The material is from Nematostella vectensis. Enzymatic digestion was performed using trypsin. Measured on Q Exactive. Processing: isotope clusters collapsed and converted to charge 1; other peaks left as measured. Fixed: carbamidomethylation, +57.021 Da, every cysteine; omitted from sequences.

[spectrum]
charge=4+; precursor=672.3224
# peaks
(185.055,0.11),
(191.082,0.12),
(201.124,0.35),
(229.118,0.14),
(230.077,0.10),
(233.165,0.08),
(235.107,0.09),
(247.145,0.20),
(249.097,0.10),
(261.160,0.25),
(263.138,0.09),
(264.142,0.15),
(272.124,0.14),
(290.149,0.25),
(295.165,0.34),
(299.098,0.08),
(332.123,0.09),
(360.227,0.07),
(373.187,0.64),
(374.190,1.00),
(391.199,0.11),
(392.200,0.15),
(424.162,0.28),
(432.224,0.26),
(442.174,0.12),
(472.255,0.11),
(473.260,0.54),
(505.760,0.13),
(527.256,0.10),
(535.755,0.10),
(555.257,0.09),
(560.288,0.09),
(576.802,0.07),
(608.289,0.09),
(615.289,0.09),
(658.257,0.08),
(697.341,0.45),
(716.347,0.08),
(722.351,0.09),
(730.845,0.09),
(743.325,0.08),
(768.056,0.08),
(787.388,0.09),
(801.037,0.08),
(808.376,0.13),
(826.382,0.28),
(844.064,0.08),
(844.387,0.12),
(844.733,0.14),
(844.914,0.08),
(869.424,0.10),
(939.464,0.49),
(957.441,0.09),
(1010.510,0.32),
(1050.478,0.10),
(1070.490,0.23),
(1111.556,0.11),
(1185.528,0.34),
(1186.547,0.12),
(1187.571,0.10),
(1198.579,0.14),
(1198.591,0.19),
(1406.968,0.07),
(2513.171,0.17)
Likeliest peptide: GVDNSFGHWLLDFSTAIEHQHYI - 0.99
Molecular formula: C124H172N32O36; Intensity explained: 31%; Source protein: Complement component 1 Q subcomponent-binding protein, mitochondrial (NEMVEDRAFT_v1g236681, A7RVJ1); Position in protein: 238-260
Interpreted peaks: 272.124 [b3] | 295.165 [y2] | 432.224 [y3] | 505.760 [y8++] | 560.288 [y4] | 697.341 [y5] | 730.845 [y12++] | 787.388 [y13++] | 808.376 [y6-H2O] | 826.382 [y6] | 844.064 [y21+++] | 939.464 [y7] | 1010.510 [y8] | 1111.556 [y9] | 1187.571 [b21-H2O++] | 1198.591 [y10] | 2513.171 [y21-NH3]